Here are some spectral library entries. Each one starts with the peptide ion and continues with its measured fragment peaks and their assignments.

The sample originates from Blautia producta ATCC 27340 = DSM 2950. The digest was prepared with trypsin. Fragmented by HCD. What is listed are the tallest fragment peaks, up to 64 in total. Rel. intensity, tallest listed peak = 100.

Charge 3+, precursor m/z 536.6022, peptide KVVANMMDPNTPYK
101.071 10
102.055 23
104.053 74 imm. M
110.071 27
120.065 7
120.080 20
129.065 9
129.102 48 y_1-H2O
130.049 15
130.086 14 y_1-NH3
133.060 9
136.075 26 imm. Y
147.076 8 y_2-NH3(2+)
147.112 24 y_1
148.059 10
171.112 8 internal VA
173.091 32
173.127 18
175.118 9
183.148 10
186.122 8
197.127 7
199.107 7 internal TP
201.122 23
209.139 12
212.101 10 internal PN
215.137 8
217.118 26
230.112 7
233.128 7 internal PY-CO
237.133 17
244.093 7
244.127 10
244.164 8
245.075 8
261.122 11 internal PY
285.154 9 internal VAN
299.060 27
310.174 9 y_2
327.237 7 b_3
360.188 25 y_6(2+)
407.226 48 y_3
415.033 11
433.253 12
495.291 43 b_5-NH3
508.274 21 y_4
512.318 18 b_5
527.257 14
538.331 10
596.314 18
615.353 11
622.316 16 y_5
626.333 20 b_6-NH3
643.359 54 b_6
686.324 9
719.255 7
719.369 100 y_6
792.306 10
810.312 8
815.361 8
834.397 42 y_7
889.417 10 b_8
916.403 12
965.430 7 y_8
Confidence in the match: 99%

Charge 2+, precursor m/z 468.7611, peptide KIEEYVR
101.071 3
101.107 5 a_1
102.055 4 imm. E
102.092 4
109.945 3
110.071 9
116.070 4
129.102 87
129.109 2
132.349 3
136.075 6 imm. Y
147.112 4
156.077 7
175.118 16 y_1
197.164 17
215.500 3
225.160 3 b_2-NH3
242.186 4 b_2
243.135 4 internal IE
266.124 5
353.158 4
363.176 8
363.671 5
420.224 4 y_3-NH3
437.251 7 y_3
440.221 4
460.244 11 parent-NH3(2+)
513.277 4
552.742 4
566.290 19 y_4
588.183 4
643.877 4
677.317 7 y_5-H2O
677.914 4
695.333 100 y_5
758.922 4
808.417 73 y_6
818.405 5
869.566 3
Confidence in the match: 99%

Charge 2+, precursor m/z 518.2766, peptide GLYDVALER
102.055 5 imm. E
110.071 3
116.070 3
119.048 4
120.080 8
129.102 5
130.049 3
130.085 2
133.060 2
136.075 100 imm. Y
136.082 2
136.086 3
143.106 2
143.117 65 a_2
147.112 4
157.132 2
158.092 2 y_1-NH3
169.132 4
171.075 2
171.112 17 b_2
173.127 2
175.118 20 y_1
187.107 3
197.127 2
199.069 2
201.122 4
215.137 3
226.118 2
229.117 3
231.096 3
233.090 5
235.142 3
244.092 2
249.158 3
251.101 7 internal YD-CO
262.138 3
272.122 2
279.095 19 internal YD
286.138 4 internal DVA
287.134 5 y_2-NH3
289.152 2
299.060 3
304.161 5 y_2
334.172 2 b_3
341.216 2
378.162 4 internal YDV
392.178 5 internal LYD
400.216 3 y_3-NH3
403.193 3
417.243 18 y_3
449.200 5 b_4
471.253 3 y_4-NH3
488.280 52 y_4
548.265 2 b_5
587.347 67 y_5
595.272 2
685.345 2 y_6-NH3
702.374 83 y_6
720.350 2
772.452 3
847.428 3 y_7-H2O
848.413 2 y_7-NH3
865.435 72 y_7
865.609 2
Confidence in the match: 99%

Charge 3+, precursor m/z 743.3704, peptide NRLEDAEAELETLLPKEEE
102.055 16 imm. E
114.275 3
129.102 9
130.049 4 y_1-H2O
148.060 11 y_1
173.091 2 internal AE-CO
187.143 2 internal TL-CO
195.075 2
201.086 11 internal AE
213.086 7 internal ET-H2O
215.137 7 internal TL
226.154 21 internal PK
231.096 3 internal ET
241.080 3
243.133 8 internal LE
259.090 5 y_2-H2O
326.169 15 internal LET-H2O
339.239 2 internal LPK
344.181 5 internal LET
355.195 10 internal PKE
414.695 6 b_7(2+)
415.184 3
441.705 2
450.213 8 b_8(2+)
456.243 2
468.279 6 internal LPKE
484.236 12 internal PKEE
513.277 5 b_4
514.734 18 b_9(2+)
534.238 10 y_4
571.272 8 b_10(2+)
597.321 6
613.281 8 y_5-H2O
614.274 2
628.301 9 b_5
631.183 2
631.290 100 y_5
635.794 5 b_11(2+)
677.311 9 b_12-H2O(2+)
686.316 8 b_12(2+)
699.339 9 b_6
719.858 4
726.364 2 y_6-H2O
733.854 3 b_13-H2O(2+)
811.446 3
828.380 29 b_7
830.377 3
857.453 9 y_7
872.415 2
899.417 27 b_8
958.504 13 y_8
1000.460 6 a_9
1010.447 2 b_9-H2O
1028.458 71 b_9
1041.014 2 b_18(2+)
1069.530 3 y_9-H2O
1087.544 7 y_9
1113.548 3 a_10
1141.540 13 b_10
1270.588 9 b_11
1353.620 14 b_12-H2O
1371.632 4 b_12
1484.705 3 b_13
1597.775 3
Confidence in the match: 99%

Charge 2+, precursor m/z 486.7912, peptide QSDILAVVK
101.071 21 a_1
102.055 79
110.071 11
120.080 21
126.054 14
129.102 69 y_1-H2O
130.049 18
130.086 46 y_1-NH3
136.075 11
147.112 71 y_1
148.059 10
170.092 10
171.076 20
171.112 12 internal AV
173.128 30
183.112 19
184.169 11
185.128 12 internal LA
185.164 16
188.102 10 a_2
199.071 15 b_2-NH3
201.123 59 internal DI-CO
211.107 9
213.159 9
215.138 12
216.097 10 b_2
216.134 10
228.170 9 y_2-H2O
229.117 27 internal DI
243.132 13
246.180 68 y_2
284.123 10
284.196 26 internal LAV
286.138 11
313.113 11 b_3-H2O
314.096 14 b_3-NH3
342.200 11 internal DIL
345.249 26 y_3
386.213 14
399.183 30
402.197 13
413.238 12 internal DILA
416.284 68 y_4
426.194 18 b_4-H2O
427.180 23 b_4-NH3
447.226 9
477.782 65 parent-H2O(2+)
501.264 34
513.228 8
529.369 100 y_5
539.281 24 b_5-H2O
540.270 16
610.317 73 b_6-H2O
611.311 27
612.300 10
614.346 24
630.303 13
642.452 20 y_6
709.386 41 b_7-H2O
743.389 46
757.480 29 y_7
758.469 12
842.450 9
844.515 17 y_8
Confidence in the match: 99%